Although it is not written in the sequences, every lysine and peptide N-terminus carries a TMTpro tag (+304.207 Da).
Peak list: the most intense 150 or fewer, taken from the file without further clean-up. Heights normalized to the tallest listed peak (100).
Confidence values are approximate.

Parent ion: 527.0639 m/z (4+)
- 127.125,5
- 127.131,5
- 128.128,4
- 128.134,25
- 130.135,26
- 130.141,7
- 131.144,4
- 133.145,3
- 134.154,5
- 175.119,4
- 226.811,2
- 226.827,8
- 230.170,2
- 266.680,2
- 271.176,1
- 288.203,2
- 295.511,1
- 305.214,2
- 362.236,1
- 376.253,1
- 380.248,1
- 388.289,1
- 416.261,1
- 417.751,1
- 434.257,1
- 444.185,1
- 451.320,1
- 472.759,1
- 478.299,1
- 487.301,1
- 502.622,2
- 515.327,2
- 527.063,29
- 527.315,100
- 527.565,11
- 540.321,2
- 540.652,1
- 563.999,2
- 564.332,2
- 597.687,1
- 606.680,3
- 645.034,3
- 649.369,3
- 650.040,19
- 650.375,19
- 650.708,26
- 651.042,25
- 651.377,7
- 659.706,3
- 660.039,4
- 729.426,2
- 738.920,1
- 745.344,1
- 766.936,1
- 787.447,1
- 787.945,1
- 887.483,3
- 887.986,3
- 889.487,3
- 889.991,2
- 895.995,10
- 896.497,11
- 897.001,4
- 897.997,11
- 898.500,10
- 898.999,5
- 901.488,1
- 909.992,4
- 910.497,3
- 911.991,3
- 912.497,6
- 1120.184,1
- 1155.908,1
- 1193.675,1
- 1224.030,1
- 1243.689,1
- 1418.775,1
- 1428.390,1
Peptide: ARPQ(deam)GEKELAQLR - 0.95
Mods: deamidation on Q4 | Theoretical neutral mass: 2104.2250 Da | Precursor error: +0.7 ppm | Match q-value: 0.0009 | Order not shown by the fragments: Q4-E6
Peak assignments: y1 +R 175.119 | y2 +L 288.203 | y3 +Q 416.261 | y4 +A 487.301 | y6 +EL 729.426 | y10++ 738.920 | y11++ +P 787.447 | b1 +A 376.253 | b2++ +R 266.680 | b6++ 472.759 | b8+++ +KE 502.622 | b9+++ +L 540.321 | b10+++ +A 563.999 | b11+++ +Q 606.680 | y2-NH3 271.176 | b2-NH3 515.327 | precursor++++ 527.063 | tag ion 305.214 | tag reporter 127.125 | tag reporter 127.131 | tag reporter 128.128 | tag reporter 128.134 | tag reporter 130.135 | tag reporter 130.141 | tag reporter 131.144 | tag reporter 133.145 | tag reporter 134.154 | b9+++ isotope 540.652 | b10+++ isotope 564.332 | y11++ isotope 787.945

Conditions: The digesting enzyme was trypsin. MS instrument: Orbitrap Fusion Lumos.